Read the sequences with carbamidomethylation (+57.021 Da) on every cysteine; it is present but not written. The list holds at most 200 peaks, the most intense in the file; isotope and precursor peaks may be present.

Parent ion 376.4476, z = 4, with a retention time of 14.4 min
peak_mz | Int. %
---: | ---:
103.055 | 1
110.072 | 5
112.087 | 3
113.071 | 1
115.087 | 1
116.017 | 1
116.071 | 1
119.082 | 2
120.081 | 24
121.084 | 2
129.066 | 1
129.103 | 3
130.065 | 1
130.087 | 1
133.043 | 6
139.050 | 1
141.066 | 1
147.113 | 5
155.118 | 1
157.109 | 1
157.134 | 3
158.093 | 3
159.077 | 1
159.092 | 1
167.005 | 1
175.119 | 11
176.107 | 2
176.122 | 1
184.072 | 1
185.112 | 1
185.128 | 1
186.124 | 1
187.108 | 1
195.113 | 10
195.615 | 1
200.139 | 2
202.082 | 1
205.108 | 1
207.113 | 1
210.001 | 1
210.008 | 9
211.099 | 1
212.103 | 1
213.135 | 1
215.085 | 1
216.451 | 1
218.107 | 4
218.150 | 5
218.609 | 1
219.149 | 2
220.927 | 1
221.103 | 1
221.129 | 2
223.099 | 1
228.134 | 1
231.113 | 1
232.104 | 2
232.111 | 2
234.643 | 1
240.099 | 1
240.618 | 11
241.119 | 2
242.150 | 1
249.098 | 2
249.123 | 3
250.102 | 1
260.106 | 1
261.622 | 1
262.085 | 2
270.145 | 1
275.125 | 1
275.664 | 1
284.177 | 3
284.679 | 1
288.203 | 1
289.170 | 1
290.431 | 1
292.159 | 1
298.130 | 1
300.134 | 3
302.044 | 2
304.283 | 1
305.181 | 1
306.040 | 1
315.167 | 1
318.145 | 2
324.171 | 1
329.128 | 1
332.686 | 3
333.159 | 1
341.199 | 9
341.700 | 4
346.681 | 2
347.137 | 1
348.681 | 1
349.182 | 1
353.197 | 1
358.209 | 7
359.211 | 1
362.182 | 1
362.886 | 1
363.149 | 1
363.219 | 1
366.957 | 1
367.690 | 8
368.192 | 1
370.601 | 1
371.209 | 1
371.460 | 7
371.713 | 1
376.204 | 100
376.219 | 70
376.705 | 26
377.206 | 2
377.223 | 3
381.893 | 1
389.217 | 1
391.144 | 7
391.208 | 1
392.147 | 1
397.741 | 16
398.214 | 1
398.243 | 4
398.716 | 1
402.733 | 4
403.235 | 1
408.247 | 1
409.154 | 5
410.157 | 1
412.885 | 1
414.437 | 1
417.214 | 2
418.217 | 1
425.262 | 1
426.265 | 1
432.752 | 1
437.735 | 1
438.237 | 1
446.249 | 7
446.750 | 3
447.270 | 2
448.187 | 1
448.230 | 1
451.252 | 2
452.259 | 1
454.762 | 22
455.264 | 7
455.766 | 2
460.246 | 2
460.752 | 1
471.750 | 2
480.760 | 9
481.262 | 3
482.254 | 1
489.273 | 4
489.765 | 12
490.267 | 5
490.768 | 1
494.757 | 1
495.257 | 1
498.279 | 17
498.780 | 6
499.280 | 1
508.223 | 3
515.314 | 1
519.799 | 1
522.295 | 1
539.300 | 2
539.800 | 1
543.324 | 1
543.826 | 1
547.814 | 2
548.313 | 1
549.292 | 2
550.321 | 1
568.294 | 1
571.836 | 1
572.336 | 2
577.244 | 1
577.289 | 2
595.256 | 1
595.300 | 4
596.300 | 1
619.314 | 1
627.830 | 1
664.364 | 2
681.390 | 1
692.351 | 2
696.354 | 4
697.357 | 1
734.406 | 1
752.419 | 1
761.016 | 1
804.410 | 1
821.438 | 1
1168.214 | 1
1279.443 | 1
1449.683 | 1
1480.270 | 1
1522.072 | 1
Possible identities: {"FTCVSNLNVHRR": "secure"}
Chemical formula: C63H103N23O18S
Neutral mass: 1501.761 Da
Residues the ladder does not order: F1-T2, H10-R11
Matched peaks: immonium H (110.072) | immonium R-NH3 (112.087) | immonium F (120.081) | immonium F M+1 (121.084) | immonium C(cam) (133.043) | y1-H2O (157.109) | y1-NH3 (158.093) | y1 (175.119) | y1 M+1 (176.122) | internal-SN-H2O (184.072) | internal-VS (187.108) | internal-NL-CO (200.139) | internal-SN (202.082) | a2 (221.129) | internal-NL (228.134) | b2-H2O (231.113) | internal-CV-CO (232.111) | y3(2+) (234.643) | b2 (249.123) | internal-CV (260.106) | internal-TC (262.085) | y4-NH3(2+) (275.664) | y4(2+) (284.177) | y4(2+) M+1 (284.679) | internal-SNL (315.167) | internal-CVS-H2O (329.128) | y5-NH3(2+) (332.686) | y5(2+) (341.199) | y5(2+) M+1 (341.700) | internal-CVS (347.137) | b3-H2O (391.144) | b3-H2O M+1 (392.147) | y6(2+) (397.741) | y6(2+) M+1 (398.243) | b3 (409.154) | b3 M+1 (410.157) | y7-NH3(2+) (446.249) | y7-NH3(2+) M+1 (446.750) | internal-TCVS (448.187) | y3-NH3 (451.252) | y3-NH3 M+1 (452.259) | y7(2+) (454.762) | y7(2+) M+1 (455.264) | y7(2+) M+2 (455.766) | y8-H2O(2+) (489.273) | y8-NH3(2+) (489.765) | y8-NH3(2+) M+1 (490.267) | y8-NH3(2+) M+2 (490.768) | y8(2+) (498.279) | y8(2+) M+1 (498.780) | y8(2+) M+2 (499.280) | b4 (508.223) | y9-NH3(2+) (539.300) | y9-NH3(2+) M+1 (539.800) | y9(2+) (547.814) | y9(2+) M+1 (548.313) | y4-NH3 (550.321) | b5-H2O (577.244) | b5 (595.256) | y10-NH3(2+) (619.314) | y10(2+) (627.830) | y5-NH3 (664.364) | y5 (681.390)

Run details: Sample source (organism): Homo sapiens. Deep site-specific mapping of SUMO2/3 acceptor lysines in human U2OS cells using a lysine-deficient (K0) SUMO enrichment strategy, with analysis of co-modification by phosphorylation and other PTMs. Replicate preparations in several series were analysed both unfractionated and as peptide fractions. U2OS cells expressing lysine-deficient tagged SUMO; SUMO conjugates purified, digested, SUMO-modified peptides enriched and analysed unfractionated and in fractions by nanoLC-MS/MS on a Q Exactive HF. Sample details: strain: U2OS; material: cells; method: Q Exactive HF; fraction: F6. Proteins were digested with trypsin. Precursor fragmentation: HCD.